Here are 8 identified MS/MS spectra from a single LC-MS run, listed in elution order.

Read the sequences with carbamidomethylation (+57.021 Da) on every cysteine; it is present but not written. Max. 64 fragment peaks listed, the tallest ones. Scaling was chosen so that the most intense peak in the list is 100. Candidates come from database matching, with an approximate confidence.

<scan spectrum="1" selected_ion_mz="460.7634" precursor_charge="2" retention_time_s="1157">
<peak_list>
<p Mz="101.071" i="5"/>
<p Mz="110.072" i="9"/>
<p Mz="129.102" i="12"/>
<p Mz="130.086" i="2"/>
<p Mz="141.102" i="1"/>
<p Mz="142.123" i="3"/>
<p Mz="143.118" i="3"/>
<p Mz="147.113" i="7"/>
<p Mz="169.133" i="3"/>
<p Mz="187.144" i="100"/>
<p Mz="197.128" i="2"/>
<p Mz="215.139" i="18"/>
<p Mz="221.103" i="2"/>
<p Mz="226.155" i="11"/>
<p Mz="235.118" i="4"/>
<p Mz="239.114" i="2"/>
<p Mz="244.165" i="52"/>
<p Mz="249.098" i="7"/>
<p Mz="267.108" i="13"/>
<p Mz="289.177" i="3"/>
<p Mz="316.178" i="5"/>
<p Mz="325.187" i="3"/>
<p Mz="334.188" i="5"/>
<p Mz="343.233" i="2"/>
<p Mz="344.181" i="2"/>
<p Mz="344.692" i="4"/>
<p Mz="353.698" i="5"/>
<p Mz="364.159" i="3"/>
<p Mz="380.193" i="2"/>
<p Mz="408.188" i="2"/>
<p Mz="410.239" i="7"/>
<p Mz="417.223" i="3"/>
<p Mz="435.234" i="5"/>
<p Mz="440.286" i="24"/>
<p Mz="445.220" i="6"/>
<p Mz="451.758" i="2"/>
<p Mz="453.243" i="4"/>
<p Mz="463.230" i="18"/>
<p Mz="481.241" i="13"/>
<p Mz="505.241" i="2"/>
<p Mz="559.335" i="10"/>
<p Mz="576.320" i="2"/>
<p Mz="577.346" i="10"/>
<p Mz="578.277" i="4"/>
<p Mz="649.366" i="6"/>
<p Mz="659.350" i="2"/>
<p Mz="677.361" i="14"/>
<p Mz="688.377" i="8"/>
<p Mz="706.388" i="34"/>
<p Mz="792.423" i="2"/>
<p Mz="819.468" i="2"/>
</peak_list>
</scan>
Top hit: TIEHPVPK
P(correct): 0.99
Other contenders: n/a
PTMs: none
Precursor mass error: -0.5 ppm
Species: Toxoplasma gondii
Measured neutral mass: 919.512 Da
Stretches of unproven order: none
Labelled peaks: 110.072: H immonium | 129.102: y(1)-H2O | 130.086: y(1)-NH3 | 147.113: y(1) | 187.144: a(2) | 197.128: b(2)-H2O | 215.139: b(2) | 226.155: y(2)-H2O | 235.118: int(HP) | 239.114: int(EH-CO) | 244.165: y(2) | 249.098: int(EH-H2O) | 267.108: int(EH) | 289.177: y(5)++ | 334.188: int(HPV) | 343.233: y(3) | 344.181: b(3) | 344.692: y(6)-H2O++ | 353.698: y(6)++ | 364.159: int(EHP) | 380.193: int(IEH) | 410.239: y(7)++ | 440.286: y(4) | 451.758: prec-H2O++ | 453.243: a(4) | 463.230: b(4)-H2O | 481.241: b(4) | 577.346: y(5) | 649.366: a(6) | 659.350: b(6)-H2O | 677.361: b(6) | 688.377: y(6)-H2O | 706.388: y(6) | 819.468: y(7)

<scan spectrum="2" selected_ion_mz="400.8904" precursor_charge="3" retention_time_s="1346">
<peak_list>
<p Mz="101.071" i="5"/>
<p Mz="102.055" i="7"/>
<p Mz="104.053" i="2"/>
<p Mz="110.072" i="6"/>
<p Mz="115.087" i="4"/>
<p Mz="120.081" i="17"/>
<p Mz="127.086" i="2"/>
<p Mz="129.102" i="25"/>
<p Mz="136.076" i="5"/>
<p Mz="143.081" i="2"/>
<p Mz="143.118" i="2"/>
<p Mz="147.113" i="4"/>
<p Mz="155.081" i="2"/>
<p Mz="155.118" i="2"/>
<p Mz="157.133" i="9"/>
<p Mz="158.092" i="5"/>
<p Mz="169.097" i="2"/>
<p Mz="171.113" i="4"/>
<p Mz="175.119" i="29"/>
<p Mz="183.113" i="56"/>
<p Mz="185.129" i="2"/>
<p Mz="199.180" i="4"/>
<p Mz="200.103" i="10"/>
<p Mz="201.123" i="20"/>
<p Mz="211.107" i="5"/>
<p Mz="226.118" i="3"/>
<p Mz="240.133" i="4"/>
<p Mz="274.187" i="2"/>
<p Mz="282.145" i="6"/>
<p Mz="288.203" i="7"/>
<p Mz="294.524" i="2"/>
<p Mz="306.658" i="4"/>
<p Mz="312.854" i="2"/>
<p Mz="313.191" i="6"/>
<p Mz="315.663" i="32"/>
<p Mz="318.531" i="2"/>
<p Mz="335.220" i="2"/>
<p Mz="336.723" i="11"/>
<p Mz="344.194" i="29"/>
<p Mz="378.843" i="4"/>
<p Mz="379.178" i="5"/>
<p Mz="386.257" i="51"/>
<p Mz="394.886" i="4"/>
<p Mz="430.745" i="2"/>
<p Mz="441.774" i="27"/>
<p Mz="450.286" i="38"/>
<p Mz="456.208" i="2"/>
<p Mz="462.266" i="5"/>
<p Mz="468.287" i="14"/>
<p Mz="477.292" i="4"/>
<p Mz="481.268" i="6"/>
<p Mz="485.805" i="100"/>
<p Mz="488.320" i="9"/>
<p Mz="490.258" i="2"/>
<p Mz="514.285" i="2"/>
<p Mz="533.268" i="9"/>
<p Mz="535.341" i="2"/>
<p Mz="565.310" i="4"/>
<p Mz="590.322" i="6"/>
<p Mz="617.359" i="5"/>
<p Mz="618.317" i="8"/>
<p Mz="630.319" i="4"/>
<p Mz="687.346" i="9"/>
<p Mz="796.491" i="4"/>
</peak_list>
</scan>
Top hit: [Gln->pyro-Glu]-QKTDKESLLR
P(correct): 0.90
Other contenders: n/a
PTMs: cyclisation to pyroglutamate on the N-terminus
Precursor mass error: -1.4 ppm
Measured neutral mass: 1199.649 Da
Stretches of unproven order: Q1-K2, S7-L8
Labelled peaks: 101.071: Q immonium | 102.055: E immonium | 158.092: y(1)-NH3 | 175.119: y(1) | 240.133: b(2) | 288.203: y(2) | 313.191: a(3) | 394.886: prec-H2O+++ | 430.745: y(7)++ | 456.208: b(4) | 481.268: y(8)++ | 488.320: y(4) | 617.359: y(5)

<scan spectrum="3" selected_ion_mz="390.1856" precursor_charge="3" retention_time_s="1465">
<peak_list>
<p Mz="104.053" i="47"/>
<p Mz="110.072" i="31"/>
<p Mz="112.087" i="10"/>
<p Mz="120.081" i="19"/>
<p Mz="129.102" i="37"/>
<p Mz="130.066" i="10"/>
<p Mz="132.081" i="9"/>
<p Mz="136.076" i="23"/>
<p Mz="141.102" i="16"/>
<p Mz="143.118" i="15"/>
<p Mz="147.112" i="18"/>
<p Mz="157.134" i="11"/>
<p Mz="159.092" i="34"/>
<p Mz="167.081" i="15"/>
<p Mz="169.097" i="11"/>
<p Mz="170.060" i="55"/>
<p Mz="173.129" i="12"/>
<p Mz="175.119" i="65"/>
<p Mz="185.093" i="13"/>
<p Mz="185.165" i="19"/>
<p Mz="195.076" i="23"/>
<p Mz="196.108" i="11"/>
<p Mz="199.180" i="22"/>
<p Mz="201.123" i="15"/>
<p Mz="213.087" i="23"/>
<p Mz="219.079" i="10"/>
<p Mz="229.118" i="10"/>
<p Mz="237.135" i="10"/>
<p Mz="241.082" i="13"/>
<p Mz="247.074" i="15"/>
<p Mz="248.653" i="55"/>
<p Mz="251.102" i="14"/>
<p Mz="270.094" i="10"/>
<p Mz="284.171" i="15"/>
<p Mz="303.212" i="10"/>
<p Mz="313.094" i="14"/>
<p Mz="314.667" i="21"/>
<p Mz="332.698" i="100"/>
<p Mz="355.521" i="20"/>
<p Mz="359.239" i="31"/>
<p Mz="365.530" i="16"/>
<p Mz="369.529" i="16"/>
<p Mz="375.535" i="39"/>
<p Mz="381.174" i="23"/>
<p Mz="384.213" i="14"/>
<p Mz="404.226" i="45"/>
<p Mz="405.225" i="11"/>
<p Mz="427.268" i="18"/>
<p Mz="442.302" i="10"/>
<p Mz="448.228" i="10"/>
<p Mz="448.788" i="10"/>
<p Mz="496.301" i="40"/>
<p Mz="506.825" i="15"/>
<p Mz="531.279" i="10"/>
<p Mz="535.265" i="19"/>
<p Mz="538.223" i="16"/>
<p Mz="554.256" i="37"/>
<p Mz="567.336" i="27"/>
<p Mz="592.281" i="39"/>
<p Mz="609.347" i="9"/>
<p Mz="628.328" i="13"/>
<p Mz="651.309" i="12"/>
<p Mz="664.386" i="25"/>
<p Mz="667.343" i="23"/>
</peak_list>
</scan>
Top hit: EEMDPAHIAR
P(correct): 0.98
Other contenders: n/a
PTMs: none
Precursor mass error: +0.6 ppm
Measured neutral mass: 1167.535 Da
Stretches of unproven order: E1-D4, I8-A9
Labelled peaks: 104.053: M immonium | 110.072: H immonium | 112.087: R-NH3 immonium | 175.119: y(1) | 241.082: b(2)-H2O | 248.653: y(4)++ | 284.171: y(5)++ | 332.698: y(6)++ | 359.239: y(3) | 496.301: y(4) | 567.336: y(5) | 664.386: y(6)

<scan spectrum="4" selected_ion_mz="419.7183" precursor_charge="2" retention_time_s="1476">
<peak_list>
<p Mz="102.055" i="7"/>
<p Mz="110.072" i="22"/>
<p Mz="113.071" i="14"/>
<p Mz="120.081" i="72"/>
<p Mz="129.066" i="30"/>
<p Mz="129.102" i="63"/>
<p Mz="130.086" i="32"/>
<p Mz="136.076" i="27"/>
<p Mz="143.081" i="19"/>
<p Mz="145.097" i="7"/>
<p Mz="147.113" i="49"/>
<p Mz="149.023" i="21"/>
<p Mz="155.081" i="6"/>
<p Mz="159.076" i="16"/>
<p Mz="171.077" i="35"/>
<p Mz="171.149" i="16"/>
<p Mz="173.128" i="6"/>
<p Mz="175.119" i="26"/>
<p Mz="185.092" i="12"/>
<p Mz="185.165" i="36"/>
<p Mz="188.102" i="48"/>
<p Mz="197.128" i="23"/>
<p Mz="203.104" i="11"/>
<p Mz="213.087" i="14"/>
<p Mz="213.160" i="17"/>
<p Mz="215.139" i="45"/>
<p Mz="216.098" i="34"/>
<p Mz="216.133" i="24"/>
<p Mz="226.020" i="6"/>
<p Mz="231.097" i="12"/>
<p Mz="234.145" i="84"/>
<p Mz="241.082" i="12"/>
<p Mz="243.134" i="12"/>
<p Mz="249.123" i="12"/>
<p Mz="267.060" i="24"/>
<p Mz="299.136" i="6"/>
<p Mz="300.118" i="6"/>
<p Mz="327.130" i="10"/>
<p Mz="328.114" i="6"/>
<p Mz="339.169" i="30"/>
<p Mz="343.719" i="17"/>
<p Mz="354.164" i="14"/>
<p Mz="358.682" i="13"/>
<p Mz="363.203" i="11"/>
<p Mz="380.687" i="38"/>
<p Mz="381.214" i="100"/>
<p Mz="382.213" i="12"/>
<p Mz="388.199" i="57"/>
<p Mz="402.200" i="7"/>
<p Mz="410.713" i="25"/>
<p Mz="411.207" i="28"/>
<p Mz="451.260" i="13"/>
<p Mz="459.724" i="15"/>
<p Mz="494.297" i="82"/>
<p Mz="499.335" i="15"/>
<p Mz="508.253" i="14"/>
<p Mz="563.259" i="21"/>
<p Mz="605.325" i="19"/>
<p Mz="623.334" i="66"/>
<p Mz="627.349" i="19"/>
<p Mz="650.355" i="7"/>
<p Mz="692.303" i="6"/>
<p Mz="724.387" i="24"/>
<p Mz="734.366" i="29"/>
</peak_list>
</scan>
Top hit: NTEIFSK
P(correct): 0.99
Other contenders: n/a
PTMs: none
Precursor mass error: -1.4 ppm
Measured neutral mass: 837.422 Da
Stretches of unproven order: none
Labelled peaks: 102.055: E immonium | 120.081: F immonium | 129.102: y(1)-H2O | 130.086: y(1)-NH3 | 147.113: y(1) | 188.102: a(2) | 203.104: int(TE-CO) | 213.087: int(TE-H2O) | 215.139: int(EI-CO) | 216.098: b(2) | 216.133: y(2)-H2O | 231.097: int(TE) | 234.145: y(2) | 243.134: int(EI) | 327.130: b(3)-H2O | 328.114: b(3)-NH3 | 363.203: y(3)-H2O | 381.214: y(3) | 410.713: prec-H2O++ | 411.207: prec-NH3++ | 494.297: y(4) | 605.325: y(5)-H2O | 623.334: y(5) | 724.387: y(6)

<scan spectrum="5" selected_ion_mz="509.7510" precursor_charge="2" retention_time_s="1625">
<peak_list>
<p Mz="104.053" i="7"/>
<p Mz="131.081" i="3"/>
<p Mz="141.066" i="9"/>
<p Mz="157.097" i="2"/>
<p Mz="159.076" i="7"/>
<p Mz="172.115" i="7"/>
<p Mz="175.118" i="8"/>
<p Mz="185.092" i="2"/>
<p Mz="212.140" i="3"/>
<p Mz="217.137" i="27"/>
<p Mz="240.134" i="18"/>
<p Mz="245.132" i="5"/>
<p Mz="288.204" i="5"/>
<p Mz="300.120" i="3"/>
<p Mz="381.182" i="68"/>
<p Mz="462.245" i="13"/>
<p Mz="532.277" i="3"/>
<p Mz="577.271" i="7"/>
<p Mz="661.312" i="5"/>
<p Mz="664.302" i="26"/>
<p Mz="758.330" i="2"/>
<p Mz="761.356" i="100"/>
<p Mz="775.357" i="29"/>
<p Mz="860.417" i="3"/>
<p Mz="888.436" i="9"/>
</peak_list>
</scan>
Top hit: GTVPSDWTR
P(correct): 0.99
Other contenders: n/a
PTMs: none
Precursor mass error: -0.5 ppm
Species: Toxoplasma gondii
Measured neutral mass: 1017.487 Da
Stretches of unproven order: G1-T2, W7-T8
Labelled peaks: 131.081: a(2) | 141.066: b(2)-H2O | 157.097: int(PS-CO) | 159.076: b(2) | 175.118: y(1) | 185.092: int(PS) | 240.134: b(3)-H2O | 300.120: int(PSD) | 381.182: y(6)++ | 462.245: y(3) | 577.271: y(4) | 664.302: y(5) | 761.356: y(6) | 860.417: y(7)

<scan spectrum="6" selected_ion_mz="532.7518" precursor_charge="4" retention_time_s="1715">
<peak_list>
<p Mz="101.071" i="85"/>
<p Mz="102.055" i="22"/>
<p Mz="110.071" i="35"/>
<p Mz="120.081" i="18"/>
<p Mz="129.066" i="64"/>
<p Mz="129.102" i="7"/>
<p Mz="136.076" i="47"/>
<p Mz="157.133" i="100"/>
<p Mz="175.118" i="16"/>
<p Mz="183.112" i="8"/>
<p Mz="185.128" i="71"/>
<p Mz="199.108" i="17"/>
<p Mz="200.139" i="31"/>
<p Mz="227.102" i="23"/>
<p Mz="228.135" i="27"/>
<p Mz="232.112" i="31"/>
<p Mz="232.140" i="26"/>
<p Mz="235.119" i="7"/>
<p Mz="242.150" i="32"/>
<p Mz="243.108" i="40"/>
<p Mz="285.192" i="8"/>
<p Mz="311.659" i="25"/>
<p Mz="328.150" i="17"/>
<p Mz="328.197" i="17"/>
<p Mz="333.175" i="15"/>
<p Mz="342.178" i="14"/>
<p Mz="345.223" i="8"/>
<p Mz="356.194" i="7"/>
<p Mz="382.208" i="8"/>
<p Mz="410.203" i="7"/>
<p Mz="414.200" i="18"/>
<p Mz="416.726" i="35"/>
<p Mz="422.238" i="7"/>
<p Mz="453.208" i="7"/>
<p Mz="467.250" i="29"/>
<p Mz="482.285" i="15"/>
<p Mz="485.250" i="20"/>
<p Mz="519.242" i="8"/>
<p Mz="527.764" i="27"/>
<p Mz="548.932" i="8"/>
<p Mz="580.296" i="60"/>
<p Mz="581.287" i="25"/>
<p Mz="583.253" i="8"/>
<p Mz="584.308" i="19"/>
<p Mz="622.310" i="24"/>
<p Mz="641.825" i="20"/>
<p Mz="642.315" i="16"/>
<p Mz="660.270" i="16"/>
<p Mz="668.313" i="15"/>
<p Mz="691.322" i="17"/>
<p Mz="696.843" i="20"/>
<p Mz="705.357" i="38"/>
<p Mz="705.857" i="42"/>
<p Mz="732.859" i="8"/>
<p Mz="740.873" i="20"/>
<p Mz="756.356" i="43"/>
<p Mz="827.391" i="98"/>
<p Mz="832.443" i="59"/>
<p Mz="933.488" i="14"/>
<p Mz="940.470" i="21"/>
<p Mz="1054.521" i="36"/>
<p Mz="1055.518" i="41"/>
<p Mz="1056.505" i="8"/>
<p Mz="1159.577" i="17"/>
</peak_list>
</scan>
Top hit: GAEEPHNAYPETPLHFYR
P(correct): 0.99
Other contenders: n/a
PTMs: none
Precursor mass error: -1.4 ppm
Species: Toxoplasma gondii
Measured neutral mass: 2126.978 Da
Stretches of unproven order: G1-A2, H6-Y9, P10-E11, P13-L14, F16-Y17
Labelled peaks: 101.071: a(2) | 102.055: E immonium | 110.071: H immonium | 120.081: F immonium | 129.066: b(2) | 136.076: Y immonium | 175.118: y(1) | 311.659: y(4)++ | 328.150: int(PET) | 416.726: y(6)++ | 467.250: y(7)++ | 485.250: y(3) | 548.932: y(13)+++ | 580.296: y(9)++ | 581.287: y(14)+++ | 622.310: y(4) | 832.443: y(6) | 933.488: y(7) | 1159.577: y(9)

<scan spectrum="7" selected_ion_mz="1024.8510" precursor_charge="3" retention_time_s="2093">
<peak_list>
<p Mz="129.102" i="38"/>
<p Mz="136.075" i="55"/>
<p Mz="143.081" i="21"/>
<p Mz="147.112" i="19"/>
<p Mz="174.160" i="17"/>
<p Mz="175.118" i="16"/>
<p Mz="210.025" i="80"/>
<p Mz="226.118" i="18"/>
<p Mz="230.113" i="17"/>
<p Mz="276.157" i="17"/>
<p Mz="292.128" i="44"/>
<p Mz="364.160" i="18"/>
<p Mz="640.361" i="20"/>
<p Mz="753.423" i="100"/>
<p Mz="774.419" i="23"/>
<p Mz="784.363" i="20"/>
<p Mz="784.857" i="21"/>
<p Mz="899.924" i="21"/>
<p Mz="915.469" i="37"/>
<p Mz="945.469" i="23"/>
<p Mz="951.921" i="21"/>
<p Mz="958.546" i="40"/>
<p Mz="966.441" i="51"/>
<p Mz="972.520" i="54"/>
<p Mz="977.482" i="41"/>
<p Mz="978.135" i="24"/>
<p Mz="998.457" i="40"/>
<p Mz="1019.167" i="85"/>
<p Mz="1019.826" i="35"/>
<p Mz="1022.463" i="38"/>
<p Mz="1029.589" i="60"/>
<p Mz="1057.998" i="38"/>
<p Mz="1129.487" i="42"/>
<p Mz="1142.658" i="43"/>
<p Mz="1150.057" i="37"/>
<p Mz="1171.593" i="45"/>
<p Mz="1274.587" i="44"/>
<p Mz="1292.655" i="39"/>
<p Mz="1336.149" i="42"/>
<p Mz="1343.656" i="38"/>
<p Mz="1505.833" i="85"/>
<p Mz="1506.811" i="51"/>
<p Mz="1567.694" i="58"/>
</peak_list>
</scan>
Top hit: AASTASGSVEHMPQNVPEHLAALGTNLLEK
P(correct): 0.90
Other contenders: n/a
PTMs: none
Precursor mass error: -1.1 ppm
Species: Toxoplasma gondii
Measured neutral mass: 3071.531 Da
Stretches of unproven order: T4-S6, G7-H11, P13-V16, P17-E18, A22-L23, G24-L28
Labelled peaks: 129.102: y(1)-H2O | 143.081: b(2) | 147.112: y(1) | 226.118: int(PQ) | 230.113: b(3) | 276.157: y(2) | 364.160: int(PEH) | 640.361: y(12)++ | 753.423: y(14)++ | 784.363: b(16)++ | 958.546: y(9) | 972.520: y(18)++ | 998.457: b(11) | 1019.167: prec-NH3+++ | 1022.463: b(20)++ | 1029.589: y(10) | 1057.998: b(21)++ | 1129.487: b(12) | 1142.658: y(11) | 1150.057: b(23)++ | 1292.655: y(24)++ | 1505.833: y(14) | 1567.694: b(16)

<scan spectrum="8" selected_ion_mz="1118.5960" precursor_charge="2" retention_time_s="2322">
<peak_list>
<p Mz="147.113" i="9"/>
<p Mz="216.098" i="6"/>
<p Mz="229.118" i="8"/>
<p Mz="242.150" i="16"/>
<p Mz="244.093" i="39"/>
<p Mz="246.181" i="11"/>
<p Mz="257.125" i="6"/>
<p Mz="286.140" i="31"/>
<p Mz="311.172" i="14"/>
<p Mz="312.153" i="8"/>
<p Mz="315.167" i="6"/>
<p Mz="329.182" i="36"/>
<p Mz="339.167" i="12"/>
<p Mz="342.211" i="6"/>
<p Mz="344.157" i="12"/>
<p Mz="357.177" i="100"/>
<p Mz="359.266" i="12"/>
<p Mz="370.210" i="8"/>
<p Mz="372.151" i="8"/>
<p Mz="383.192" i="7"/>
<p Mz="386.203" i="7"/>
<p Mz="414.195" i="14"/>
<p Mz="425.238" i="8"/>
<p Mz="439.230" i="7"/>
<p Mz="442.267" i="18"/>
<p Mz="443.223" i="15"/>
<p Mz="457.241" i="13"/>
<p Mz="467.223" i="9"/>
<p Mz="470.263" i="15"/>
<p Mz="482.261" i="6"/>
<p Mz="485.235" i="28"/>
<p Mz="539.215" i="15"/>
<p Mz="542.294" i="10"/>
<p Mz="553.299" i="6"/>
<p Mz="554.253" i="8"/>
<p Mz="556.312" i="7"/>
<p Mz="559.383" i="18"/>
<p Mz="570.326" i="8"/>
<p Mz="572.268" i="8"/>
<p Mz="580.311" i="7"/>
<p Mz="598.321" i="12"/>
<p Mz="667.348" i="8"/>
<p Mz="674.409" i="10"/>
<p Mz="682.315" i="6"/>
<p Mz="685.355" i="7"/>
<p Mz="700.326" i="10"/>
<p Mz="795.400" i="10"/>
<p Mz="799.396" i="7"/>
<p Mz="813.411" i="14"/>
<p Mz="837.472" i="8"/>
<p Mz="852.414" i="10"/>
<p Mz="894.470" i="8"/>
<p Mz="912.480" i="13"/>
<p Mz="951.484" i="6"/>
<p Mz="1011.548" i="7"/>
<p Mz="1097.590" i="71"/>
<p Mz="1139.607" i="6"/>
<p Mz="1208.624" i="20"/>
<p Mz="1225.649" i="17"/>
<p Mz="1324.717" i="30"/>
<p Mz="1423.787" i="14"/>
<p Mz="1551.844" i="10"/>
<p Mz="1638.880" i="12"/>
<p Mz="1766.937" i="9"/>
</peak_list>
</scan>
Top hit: LDGAIGASGAVVQPYYDSLLVK
P(correct): 0.99
Other contenders: n/a
PTMs: none
Precursor mass error: -0.6 ppm
Species: Toxoplasma gondii
Measured neutral mass: 2235.177 Da
Stretches of unproven order: L1-D2, G6-A7, G9-A10, P14-Y15, S18-L19
Labelled peaks: 147.113: y(1) | 216.098: int(GAS) | 229.118: b(2) | 242.150: int(GAI) | 244.093: int(DGA) | 246.181: y(2) | 286.140: b(3) | 315.167: int(SGAV) | 329.182: a(4) | 339.167: b(4)-H2O | 357.177: b(4) | 359.266: y(3) | 442.267: a(5) | 470.263: b(5) | 539.215: int(PYYD) | 559.383: y(5) | 570.326: a(7) | 580.311: b(7)-H2O | 598.321: b(7) | 667.348: b(8)-H2O | 674.409: y(6) | 685.355: b(8) | 795.400: b(10)-H2O | 813.411: b(10) | 837.472: y(7) | 894.470: b(11)-H2O | 912.480: b(11) | 1011.548: b(12) | 1097.590: y(9) | 1139.607: b(13) | 1208.624: y(10)-NH3 | 1225.649: y(10) | 1324.717: y(11) | 1423.787: y(12) | 1551.844: y(14) | 1638.880: y(15) | 1766.937: y(17)

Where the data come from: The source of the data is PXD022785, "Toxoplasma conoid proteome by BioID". This one is from Toxoplasma gondii RH. The study sought to identify conoid-associated proteins in Toxoplasma gondii tachyzoites by proximity biotinylation (BioID). Three apical bait proteins (SAS6L, RNG2, MORN3) were fused to the biotin ligase BirA*, and streptavidin-enriched proteins were compared with those from the untagged parental line by label-free spectral counting. Cleavage enzyme: trypsin. Mass spectrometer used: Q Exactive.